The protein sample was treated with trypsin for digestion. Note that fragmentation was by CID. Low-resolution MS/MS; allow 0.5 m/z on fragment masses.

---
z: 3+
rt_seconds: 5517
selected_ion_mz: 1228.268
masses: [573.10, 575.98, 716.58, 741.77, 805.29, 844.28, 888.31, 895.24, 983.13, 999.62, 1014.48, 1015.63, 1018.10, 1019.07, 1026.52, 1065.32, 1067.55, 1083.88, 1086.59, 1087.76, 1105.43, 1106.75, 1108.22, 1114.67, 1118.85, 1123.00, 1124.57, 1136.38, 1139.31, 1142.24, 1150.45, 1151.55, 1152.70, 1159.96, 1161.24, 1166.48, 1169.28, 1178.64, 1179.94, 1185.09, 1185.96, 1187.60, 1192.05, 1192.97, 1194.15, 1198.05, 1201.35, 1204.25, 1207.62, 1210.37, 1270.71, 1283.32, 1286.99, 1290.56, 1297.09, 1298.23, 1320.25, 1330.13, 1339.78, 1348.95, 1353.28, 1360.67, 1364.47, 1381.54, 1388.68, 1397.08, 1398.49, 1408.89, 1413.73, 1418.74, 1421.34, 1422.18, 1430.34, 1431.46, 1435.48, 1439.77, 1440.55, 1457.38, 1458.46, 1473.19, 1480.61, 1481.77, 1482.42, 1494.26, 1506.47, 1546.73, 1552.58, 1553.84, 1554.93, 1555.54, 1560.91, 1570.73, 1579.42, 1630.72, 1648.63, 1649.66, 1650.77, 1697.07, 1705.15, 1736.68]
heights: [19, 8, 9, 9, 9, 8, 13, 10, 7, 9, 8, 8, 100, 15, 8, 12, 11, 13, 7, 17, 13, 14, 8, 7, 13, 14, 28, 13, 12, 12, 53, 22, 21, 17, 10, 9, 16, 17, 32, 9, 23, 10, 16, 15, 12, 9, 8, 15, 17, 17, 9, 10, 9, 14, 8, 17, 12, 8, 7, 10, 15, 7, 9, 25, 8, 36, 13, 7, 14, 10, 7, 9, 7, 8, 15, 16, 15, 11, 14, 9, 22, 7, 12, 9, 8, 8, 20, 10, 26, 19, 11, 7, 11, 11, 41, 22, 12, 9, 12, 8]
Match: KC(triox)LGELIC(cam)TLNAANVPAGTEVVC(cam)APPTAYIDFAR
Confidence: 35%
Identified fragments: y10 2+ = 575.98, b7 = 805.29, y19 2+ = 1018.10, y20 2+ = 1067.55, y21 2+ = 1124.57, y10 = 1150.45, y22 2+ = 1159.96, y12 = 1381.54, y27 2+ = 1439.77, y13 = 1480.61, y13 isotope = 1481.77, b15-H2O = 1630.72, b15 = 1648.63, b15 isotope = 1649.66